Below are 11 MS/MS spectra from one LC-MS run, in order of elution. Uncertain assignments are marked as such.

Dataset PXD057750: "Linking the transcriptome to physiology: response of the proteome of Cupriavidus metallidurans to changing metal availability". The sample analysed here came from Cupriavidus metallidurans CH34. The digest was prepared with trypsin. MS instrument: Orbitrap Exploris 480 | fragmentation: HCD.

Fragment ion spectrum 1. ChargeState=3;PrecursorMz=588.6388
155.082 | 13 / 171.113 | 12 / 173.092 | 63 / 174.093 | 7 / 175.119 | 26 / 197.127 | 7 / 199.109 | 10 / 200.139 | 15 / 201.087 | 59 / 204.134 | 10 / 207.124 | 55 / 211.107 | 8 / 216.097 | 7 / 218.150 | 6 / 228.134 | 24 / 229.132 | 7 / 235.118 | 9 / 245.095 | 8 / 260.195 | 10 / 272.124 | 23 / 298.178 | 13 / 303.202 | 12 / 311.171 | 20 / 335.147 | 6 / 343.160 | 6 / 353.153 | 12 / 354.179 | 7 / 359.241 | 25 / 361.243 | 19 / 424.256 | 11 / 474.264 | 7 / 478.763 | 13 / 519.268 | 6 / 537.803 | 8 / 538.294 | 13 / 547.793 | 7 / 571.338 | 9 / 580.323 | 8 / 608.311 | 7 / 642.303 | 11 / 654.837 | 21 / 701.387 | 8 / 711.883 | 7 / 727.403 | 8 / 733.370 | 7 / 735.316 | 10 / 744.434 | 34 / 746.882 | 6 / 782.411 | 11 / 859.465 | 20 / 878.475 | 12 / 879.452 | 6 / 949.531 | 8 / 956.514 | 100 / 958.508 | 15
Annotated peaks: 171.113 (GL internal), 173.092 (a2), 174.093 (a2 M+1), 175.119 (y1), 201.087 (b2), 207.124 (HP-CO internal), 216.097 (SQ internal), 229.132 (y2-NH3), 235.118 (HP internal), 272.124 (b3), 343.160 (b4), 478.763 (y9^2+), 654.837 (y12^2+), 727.403 (y7-NH3), 744.434 (y7), 782.411 (y15^2+), 859.465 (y8), 956.514 (y9)
First choice: AEAAISQHPN(deam)GLLQSAR - very strong
Elemental formula: C74H122N24O26
Share of listed intensity explained: 55%
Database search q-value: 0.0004
Protein's organism: Cupriavidus metallidurans
Neutral mass: 1762.895 Da
Order not shown by the fragments: A1-E2, S6-H8, G11-A16

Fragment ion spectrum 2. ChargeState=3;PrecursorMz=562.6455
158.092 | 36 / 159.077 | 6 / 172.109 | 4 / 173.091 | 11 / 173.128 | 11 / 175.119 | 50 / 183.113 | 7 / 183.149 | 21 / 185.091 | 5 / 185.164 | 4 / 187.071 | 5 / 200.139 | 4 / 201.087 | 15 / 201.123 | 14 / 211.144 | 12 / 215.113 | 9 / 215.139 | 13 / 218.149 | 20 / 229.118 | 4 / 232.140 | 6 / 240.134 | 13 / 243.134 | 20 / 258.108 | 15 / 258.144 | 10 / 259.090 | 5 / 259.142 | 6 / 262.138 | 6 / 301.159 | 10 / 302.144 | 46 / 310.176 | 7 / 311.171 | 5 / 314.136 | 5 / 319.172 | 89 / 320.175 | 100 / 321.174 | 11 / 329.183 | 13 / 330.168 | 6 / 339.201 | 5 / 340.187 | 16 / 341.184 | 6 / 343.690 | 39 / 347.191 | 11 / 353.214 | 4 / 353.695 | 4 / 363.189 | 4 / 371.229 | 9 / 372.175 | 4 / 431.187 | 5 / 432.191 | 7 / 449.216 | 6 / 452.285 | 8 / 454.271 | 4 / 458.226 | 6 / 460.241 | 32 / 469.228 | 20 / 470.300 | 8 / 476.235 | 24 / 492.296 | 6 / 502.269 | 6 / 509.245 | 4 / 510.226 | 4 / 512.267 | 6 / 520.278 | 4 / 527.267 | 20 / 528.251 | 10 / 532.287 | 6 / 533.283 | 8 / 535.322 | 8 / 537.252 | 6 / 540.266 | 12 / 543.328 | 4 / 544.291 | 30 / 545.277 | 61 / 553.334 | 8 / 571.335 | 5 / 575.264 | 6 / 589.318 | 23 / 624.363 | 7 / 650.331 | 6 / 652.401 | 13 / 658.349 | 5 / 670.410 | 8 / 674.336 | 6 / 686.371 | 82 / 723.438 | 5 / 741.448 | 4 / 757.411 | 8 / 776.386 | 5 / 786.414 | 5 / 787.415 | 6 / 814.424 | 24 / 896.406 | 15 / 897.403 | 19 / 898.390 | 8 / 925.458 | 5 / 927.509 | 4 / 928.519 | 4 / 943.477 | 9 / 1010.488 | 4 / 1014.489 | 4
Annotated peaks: 200.139 (y2-H2O), 201.123 (y2-NH3), 218.149 (y2), 240.134 (b2-H2O), 258.108 (AEG internal), 258.144 (b2), 329.183 (y3-H2O), 330.168 (y3-NH3), 339.201 (GAPL internal), 340.187 (PLE internal), 343.690 (y6^2+), 347.191 (y3), 353.214 (b3-H2O), 371.229 (b3), 372.175 (LEE internal), 452.285 (b4-H2O), 458.226 (y4-H2O), 469.228 (PLEE internal), 470.300 (b4), 476.235 (y4), 540.266 (PLEEA internal), 553.334 (b5-H2O), 571.335 (b5), 589.318 (y5), 652.401 (b6-H2O), 670.410 (b6), 686.371 (y6), 723.438 (b7-H2O), 741.448 (b7), 757.411 (y7), 814.424 (y8), 925.458 (y9-H2O), 927.509 (b9), 928.519 (b9 M+1), 943.477 (y9)
First choice: EKLVTVAEGAPLEEAK at M+2 - very strong
Elemental formula: C74H126N18O26
Share of listed intensity explained: 34%
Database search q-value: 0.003
Protein's organism: Cupriavidus metallidurans
Neutral mass: 1684.915 Da (M+2 peak)
Order not shown by the fragments: E1-K2, A15-K16

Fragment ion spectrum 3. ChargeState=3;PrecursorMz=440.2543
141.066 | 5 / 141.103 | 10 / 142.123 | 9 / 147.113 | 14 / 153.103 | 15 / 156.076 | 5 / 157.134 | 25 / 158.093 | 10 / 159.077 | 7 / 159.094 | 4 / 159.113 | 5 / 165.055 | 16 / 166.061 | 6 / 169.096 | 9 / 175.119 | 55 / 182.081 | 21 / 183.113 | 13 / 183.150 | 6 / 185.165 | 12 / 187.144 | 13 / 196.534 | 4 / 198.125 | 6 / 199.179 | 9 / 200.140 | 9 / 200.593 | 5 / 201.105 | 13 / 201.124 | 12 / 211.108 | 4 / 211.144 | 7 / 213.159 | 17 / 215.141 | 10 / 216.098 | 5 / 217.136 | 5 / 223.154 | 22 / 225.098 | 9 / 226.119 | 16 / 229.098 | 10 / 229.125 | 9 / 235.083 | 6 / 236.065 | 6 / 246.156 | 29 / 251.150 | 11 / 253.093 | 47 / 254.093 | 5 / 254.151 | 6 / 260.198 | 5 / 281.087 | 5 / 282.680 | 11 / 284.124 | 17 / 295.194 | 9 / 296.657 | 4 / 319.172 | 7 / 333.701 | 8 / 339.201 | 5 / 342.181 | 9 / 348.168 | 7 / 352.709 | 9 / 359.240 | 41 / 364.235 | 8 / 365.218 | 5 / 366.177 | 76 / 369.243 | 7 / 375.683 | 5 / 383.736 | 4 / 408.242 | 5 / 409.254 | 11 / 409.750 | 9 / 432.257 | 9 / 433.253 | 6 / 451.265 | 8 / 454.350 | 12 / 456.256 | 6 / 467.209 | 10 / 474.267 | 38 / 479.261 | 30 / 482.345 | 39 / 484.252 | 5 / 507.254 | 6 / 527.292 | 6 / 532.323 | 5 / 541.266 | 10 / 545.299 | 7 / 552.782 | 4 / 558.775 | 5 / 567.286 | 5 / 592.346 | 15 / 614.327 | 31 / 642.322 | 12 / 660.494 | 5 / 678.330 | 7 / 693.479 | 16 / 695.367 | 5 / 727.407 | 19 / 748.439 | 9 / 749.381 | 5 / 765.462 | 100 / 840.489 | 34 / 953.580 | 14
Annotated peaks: 158.093 (y1-NH3), 175.119 (y1), 201.124 (a2), 211.108 (b2-H2O), 246.156 (y2), 254.151 (LS(-h2o)A internal), 348.168 (b3-H2O), 359.240 (y3), 364.235 (HIL internal), 366.177 (b3), 451.265 (a4), 456.256 (y4-H2O), 474.267 (y4), 479.261 (b4), 527.292 (y5-H2O), 545.299 (y5), 592.346 (b5), 614.327 (y6), 727.407 (y7), 840.489 (y8), 953.580 (y9)
First choice: IDHILLS(-h2o)ADLAR - strong
Elemental formula: C59H99N17O17
Share of listed intensity explained: 35%
Protein's organism: Cupriavidus metallidurans
Neutral mass: 1317.741 Da
Order not shown by the fragments: I1-H3

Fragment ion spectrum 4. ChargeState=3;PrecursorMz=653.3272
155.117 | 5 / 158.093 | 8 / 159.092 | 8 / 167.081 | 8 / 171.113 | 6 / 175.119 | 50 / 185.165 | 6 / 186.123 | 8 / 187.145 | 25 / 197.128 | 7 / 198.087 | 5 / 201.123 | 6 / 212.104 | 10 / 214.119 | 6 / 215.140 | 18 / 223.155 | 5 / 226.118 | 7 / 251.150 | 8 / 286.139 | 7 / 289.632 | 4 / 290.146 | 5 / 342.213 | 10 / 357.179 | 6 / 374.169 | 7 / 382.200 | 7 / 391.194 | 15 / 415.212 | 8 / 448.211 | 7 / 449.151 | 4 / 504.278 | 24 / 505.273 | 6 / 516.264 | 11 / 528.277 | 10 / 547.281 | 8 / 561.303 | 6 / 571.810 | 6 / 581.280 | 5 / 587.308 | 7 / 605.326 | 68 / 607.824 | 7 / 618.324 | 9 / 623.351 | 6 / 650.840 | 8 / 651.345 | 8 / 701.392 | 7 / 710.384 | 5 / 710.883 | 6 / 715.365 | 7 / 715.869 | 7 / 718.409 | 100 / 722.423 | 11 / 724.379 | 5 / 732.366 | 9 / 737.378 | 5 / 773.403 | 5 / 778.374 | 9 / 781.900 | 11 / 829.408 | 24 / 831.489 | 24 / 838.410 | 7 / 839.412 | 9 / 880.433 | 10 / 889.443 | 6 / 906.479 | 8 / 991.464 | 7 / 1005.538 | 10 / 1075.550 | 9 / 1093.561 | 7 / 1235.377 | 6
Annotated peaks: 158.093 (y1-NH3), 171.113 (b2), 175.119 (y1), 415.212 (y8^2+), 448.211 (y4), 547.281 (y5), 618.324 (y6), 732.366 (y7), 829.408 (y8)
First choice: LGAGDTVGIDIDPNAVDASR at M+2 - strong
Elemental formula: C81H134N24O32
Share of listed intensity explained: 17%
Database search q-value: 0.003
Protein's organism: Cupriavidus metallidurans
Neutral mass: 1956.960 Da (M+2 peak)
Order not shown by the fragments: L1-G2, A3-D12, D17-S19

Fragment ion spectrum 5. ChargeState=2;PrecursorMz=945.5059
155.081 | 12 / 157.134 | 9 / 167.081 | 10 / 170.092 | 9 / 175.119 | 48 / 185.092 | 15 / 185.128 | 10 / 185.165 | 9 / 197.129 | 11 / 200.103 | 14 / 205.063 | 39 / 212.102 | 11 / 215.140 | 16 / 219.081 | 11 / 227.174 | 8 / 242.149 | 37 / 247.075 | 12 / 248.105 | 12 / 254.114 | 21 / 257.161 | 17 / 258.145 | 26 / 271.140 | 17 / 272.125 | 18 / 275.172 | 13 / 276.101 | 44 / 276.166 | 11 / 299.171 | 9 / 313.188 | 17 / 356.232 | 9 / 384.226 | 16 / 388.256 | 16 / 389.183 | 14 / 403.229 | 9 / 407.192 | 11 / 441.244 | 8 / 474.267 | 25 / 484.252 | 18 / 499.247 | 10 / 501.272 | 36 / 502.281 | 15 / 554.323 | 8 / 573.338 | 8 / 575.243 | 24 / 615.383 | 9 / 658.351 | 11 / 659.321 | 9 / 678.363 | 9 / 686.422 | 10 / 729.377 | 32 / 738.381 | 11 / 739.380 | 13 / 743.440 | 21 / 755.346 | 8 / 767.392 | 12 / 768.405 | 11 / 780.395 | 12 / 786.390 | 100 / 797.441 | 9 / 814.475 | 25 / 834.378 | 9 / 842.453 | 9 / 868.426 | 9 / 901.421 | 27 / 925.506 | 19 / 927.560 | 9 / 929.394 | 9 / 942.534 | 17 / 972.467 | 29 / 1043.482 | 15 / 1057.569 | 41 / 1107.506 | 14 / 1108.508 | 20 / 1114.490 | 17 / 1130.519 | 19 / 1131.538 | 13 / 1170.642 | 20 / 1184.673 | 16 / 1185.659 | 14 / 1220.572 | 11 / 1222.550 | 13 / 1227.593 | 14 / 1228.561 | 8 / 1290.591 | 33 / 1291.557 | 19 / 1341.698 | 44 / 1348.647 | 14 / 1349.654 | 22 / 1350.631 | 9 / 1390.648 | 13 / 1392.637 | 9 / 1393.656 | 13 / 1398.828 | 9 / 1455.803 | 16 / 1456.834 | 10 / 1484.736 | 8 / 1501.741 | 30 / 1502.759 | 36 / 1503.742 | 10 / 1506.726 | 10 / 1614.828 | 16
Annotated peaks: 167.081 (b2-H2O), 185.092 (b2), 254.114 (b3-H2O), 257.161 (y2-H2O), 258.145 (y2-NH3), 272.125 (b3), 275.172 (y2), 388.256 (y3), 575.243 (b6-H2O), 615.383 (y5), 686.422 (y6), 797.441 (y7-NH3), 814.475 (y7), 927.560 (y8), 1184.673 (y10), 1455.803 (y13), 1484.736 (b14-H2O), 1502.759 (b14)
First choice: PSSYGTIQELQANIIQK - very strong
Elemental formula: C83H136N22O28
Share of listed intensity explained: 17%
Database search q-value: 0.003
Protein's organism: Cupriavidus metallidurans
Neutral mass: 1888.997 Da
Order not shown by the fragments: P1-S2, G5-I7, Q8-E9, N13-I14, Q16-K17

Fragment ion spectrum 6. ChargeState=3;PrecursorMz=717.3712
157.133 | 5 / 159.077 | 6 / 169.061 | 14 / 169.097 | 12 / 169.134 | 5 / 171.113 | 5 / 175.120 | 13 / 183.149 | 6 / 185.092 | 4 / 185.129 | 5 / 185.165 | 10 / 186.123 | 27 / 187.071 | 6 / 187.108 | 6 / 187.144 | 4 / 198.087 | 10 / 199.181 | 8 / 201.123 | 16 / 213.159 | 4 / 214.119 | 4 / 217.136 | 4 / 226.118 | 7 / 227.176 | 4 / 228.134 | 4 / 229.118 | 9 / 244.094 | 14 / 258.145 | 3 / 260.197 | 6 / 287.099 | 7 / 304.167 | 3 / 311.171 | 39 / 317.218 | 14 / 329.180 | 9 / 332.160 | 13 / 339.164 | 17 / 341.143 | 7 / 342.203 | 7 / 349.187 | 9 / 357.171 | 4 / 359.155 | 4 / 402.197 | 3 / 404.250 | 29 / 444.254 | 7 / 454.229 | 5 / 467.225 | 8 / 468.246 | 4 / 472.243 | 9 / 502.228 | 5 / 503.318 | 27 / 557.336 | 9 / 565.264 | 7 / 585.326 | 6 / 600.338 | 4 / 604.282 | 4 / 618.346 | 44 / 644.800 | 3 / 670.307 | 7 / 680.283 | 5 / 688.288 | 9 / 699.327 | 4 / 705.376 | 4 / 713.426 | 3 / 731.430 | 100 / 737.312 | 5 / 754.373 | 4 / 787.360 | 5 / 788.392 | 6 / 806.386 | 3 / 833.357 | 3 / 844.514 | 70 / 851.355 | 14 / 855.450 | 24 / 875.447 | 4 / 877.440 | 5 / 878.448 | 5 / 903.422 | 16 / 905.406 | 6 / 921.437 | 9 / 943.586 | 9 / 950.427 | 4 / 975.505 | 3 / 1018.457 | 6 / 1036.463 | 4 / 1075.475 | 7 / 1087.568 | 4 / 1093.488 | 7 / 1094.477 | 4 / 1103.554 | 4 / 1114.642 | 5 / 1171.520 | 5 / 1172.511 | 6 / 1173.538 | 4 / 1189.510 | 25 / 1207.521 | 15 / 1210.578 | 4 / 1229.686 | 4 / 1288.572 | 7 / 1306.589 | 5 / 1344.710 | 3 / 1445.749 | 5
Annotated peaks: 159.077 (a2), 169.061 (b2-H2O), 169.097 (VS-H2O internal), 171.113 (GI internal), 185.165 (VI-CO internal), 186.123 (NV-CO internal), 187.071 (b2), 187.108 (VS internal), 199.181 (IL-CO internal), 201.123 (LD-CO internal), 213.159 (VI internal), 214.119 (NV internal), 227.176 (IL internal), 228.134 (GGI internal), 229.118 (LD internal), 244.094 (b3), 258.145 (SGL internal), 260.197 (y2), 287.099 (DNG internal), 317.218 (y3), 339.164 (b4-H2O), 342.203 (ILD internal), 359.155 (DVSG internal), 404.250 (y4), 502.228 (b5-H2O), 503.318 (y5), 600.338 (y6-H2O), 618.346 (y6), 644.800 (b12-H2O^2+), 713.426 (y7-H2O), 731.430 (y7), 844.514 (y8), 943.586 (y9), 1036.463 (b9), 1075.475 (b10-H2O), 1093.488 (b10), 1114.642 (y11), 1189.510 (b11-H2O), 1207.521 (b11), 1288.572 (b12-H2O), 1306.589 (b12)
First choice: EGGIYK(cm)TDNGNVILDVSGLK - moderate
Neutral mass: 2149.092 Da

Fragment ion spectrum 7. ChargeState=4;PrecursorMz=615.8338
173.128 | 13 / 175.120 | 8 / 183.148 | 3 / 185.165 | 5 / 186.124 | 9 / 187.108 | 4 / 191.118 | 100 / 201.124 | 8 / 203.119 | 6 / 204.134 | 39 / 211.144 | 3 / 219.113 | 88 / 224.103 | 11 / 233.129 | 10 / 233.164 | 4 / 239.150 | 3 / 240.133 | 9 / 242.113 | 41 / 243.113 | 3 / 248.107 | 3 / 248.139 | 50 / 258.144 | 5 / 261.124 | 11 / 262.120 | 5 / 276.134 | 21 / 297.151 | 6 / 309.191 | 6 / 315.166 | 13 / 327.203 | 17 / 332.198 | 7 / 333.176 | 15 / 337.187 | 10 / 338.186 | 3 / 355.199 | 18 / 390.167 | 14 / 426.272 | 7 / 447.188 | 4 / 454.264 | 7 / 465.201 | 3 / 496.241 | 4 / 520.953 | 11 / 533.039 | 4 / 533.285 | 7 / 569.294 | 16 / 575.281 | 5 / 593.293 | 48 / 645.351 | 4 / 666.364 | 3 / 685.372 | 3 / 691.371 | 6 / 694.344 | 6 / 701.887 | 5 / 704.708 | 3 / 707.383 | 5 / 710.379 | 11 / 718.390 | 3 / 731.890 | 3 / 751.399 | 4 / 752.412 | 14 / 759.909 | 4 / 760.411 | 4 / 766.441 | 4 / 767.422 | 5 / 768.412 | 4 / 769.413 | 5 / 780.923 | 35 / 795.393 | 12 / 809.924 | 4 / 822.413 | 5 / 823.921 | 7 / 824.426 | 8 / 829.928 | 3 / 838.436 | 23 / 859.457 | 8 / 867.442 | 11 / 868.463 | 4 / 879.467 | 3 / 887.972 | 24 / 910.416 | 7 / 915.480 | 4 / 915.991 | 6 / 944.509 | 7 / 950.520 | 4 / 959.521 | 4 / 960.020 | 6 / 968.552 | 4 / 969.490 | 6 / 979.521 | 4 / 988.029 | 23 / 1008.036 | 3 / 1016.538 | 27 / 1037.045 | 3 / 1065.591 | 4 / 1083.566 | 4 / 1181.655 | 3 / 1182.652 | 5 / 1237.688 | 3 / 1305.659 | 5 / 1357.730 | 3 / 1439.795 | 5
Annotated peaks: 173.128 (SL-CO internal), 183.148 (LP-CO internal), 186.124 (y2-H2O), 187.108 (y2-NH3), 191.118 (a2), 201.124 (SL internal), 204.134 (y2), 211.144 (LP internal), 219.113 (b2), 224.103 (PGS-H2O internal), 233.129 (PY-CO internal), 240.133 (GSL-H2O internal), 242.113 (PGS internal), 258.144 (GSL internal), 261.124 (PY internal), 297.151 (y5^2+), 315.166 (y3-H2O), 332.198 (b3), 333.176 (y3), 355.199 (LPGS internal), 390.167 (PYE internal), 447.188 (PYEG internal), 454.264 (PGSLV internal), 496.241 (y4), 520.953 (y13^3+), 533.039 (y19^4+), 533.285 (y19^4+ M+1), 569.294 (PGSLVD internal), 575.281 (y5-H2O), 593.293 (y5), 694.344 (y6), 710.379 (y19^3+), 780.923 (y13^2+), 795.393 (y7), 829.928 (y14-NH3^2+), 838.436 (y14^2+), 887.972 (y15^2+), 910.416 (y8), 944.509 (y16^2+), 979.521 (y17-NH3^2+), 988.029 (y17^2+), 1008.036 (y18-NH3^2+), 1016.538 (y18^2+), 1305.659 (y11)
First choice: AFLPGSLVDVRPIK(cam)DTTPYEGK - moderate
Neutral mass: 2459.306 Da

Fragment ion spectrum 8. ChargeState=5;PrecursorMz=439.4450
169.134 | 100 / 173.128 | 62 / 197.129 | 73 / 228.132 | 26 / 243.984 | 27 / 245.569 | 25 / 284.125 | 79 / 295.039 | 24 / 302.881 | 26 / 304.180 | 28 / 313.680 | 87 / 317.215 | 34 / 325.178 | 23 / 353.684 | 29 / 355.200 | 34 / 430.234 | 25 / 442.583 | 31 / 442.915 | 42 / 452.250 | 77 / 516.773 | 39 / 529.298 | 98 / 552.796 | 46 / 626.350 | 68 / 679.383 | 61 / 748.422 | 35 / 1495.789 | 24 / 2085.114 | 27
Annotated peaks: 169.134 (a2), 197.129 (b2), 284.125 (PDA internal), 313.680 (y6^2+), 317.215 (y3), 325.178 (b6^2+), 355.200 (y7-H2O^2+), 516.773 (b9^2+), 529.298 (y5), 626.350 (y6), 748.422 (b7)
First choice: PVFPHAVFHALHLTPPDAVK - strong
Elemental formula: C106H157N27O24
Share of listed intensity explained: 54%
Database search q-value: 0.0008
Protein's organism: Cupriavidus metallidurans
Neutral mass: 2192.189 Da
Order not shown by the fragments: P1-V2, F3-A6, F8-H9, A10-T14, P16-D17, A18-K20

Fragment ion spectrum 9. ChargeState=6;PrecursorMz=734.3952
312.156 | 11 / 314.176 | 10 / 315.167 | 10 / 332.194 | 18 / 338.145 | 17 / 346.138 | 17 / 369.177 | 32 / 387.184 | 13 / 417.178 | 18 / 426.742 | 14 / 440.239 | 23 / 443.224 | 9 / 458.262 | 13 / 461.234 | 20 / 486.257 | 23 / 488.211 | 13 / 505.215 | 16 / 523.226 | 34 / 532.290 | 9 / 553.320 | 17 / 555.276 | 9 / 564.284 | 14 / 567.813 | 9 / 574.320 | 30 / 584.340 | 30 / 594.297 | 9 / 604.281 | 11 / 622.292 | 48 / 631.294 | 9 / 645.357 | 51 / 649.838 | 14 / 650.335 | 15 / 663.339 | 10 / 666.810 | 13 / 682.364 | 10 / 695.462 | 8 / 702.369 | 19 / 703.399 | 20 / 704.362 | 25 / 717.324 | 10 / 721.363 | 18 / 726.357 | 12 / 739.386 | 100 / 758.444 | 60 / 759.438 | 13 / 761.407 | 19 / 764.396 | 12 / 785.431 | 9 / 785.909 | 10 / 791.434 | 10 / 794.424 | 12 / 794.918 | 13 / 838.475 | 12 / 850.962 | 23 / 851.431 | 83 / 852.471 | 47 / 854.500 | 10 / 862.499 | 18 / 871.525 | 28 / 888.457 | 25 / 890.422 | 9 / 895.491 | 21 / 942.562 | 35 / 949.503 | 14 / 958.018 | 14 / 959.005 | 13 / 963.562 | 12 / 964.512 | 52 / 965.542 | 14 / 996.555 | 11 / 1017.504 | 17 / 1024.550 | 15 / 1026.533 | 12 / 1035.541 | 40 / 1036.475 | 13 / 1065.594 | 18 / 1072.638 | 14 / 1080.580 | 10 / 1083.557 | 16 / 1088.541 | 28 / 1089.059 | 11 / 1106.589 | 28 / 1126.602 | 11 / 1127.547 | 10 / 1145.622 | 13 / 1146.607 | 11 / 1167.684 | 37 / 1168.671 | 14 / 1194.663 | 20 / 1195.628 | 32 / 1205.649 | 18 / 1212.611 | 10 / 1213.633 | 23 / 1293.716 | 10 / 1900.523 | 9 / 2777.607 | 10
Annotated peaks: 312.156 (VDP internal), 338.145 (b3), 426.742 (y7^2+), 440.239 (y3), 505.215 (b5-H2O), 523.226 (b5), 532.290 (y9-NH3^2+), 553.320 (y4), 594.297 (a6), 604.281 (b6-H2O), 622.292 (b6), 650.335 (y17^3+), 682.364 (y5), 721.363 (b7), 739.386 (y6), 785.909 (b15-NH3^2+), 794.424 (b15^2+), 850.962 (b16^2+), 852.471 (y7), 888.457 (y16-NH3^2+), 949.503 (b18-NH3^2+), 958.018 (b18^2+), 965.542 (y8), 1024.550 (y18^2+), 1080.580 (y9), 1089.059 (y19^2+), 1145.622 (y20^2+), 1195.628 (y10)
First choice: EHAGQVVEQVVRPTGLVDPVIEVRPATTQVDDLLGEIHQR at M+1 - strong
Elemental formula: C191H315N57O62
Share of listed intensity explained: 32%
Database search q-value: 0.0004
Protein's organism: Cupriavidus metallidurans
Neutral mass: 4400.328 Da (M+1 peak)
Order not shown by the fragments: E1-A3, G4-Q5, E8-G15, V17-D18, P19-V20, R24-V30, H38-R40

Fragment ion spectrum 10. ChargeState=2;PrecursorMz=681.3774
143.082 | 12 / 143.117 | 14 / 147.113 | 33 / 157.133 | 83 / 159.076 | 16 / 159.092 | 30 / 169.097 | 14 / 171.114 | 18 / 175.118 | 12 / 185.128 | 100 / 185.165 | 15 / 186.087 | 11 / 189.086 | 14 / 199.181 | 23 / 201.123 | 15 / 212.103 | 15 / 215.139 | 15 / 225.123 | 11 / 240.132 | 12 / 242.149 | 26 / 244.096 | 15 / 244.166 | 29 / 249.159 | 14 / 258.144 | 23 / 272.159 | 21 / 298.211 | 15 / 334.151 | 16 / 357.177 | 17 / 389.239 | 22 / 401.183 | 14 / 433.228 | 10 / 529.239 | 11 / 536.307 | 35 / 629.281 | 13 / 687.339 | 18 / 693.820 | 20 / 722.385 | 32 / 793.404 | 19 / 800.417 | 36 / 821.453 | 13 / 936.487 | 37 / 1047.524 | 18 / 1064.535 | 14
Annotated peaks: 147.113 (y1), 157.133 (a2), 159.092 (imm(W)), 185.128 (b2), 242.149 (LQ internal), 258.144 (y2-H2O), 298.211 (b3), 357.177 (LQD internal), 389.239 (y3), 401.183 (DVW internal), 529.239 (QDVW internal), 536.307 (y4), 722.385 (y5), 821.453 (y6), 936.487 (y7), 1064.535 (y8)
First choice: ALLQDVWFLEK - very strong
Elemental formula: C66H100N14O17
Share of listed intensity explained: 53%
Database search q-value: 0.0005
Protein's organism: Cupriavidus metallidurans
Neutral mass: 1360.740 Da
Order not shown by the fragments: A1-L2, L9-E10

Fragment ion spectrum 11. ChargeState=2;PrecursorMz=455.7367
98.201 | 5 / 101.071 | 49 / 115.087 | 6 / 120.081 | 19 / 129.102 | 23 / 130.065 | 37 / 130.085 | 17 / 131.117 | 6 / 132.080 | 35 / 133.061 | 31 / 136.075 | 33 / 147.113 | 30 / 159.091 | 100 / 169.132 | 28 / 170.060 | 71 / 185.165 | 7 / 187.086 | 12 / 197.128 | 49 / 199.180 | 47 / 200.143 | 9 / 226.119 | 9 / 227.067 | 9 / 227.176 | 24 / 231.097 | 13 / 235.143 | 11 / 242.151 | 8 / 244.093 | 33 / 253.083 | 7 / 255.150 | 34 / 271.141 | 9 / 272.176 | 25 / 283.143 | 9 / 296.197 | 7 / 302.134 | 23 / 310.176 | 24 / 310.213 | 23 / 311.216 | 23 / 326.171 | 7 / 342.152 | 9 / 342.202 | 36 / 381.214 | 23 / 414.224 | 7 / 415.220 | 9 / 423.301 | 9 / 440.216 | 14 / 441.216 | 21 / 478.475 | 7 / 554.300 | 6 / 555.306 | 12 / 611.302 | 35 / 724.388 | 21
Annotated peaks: 129.102 (y1-H2O), 130.085 (y1-NH3), 136.075 (imm(Y)), 147.113 (y1), 159.091 (imm(W)), 272.176 (a2), 302.134 (TEA internal), 310.176 (y2), 381.214 (y3), 415.220 (LTEA internal), 611.302 (y5), 724.388 (y6)
First choice: WLTEAYK - very strong
Elemental formula: C44H63N9O12
Share of listed intensity explained: 32%
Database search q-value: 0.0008
Protein's organism: Cupriavidus metallidurans
Neutral mass: 909.459 Da
Order not shown by the fragments: T3-E4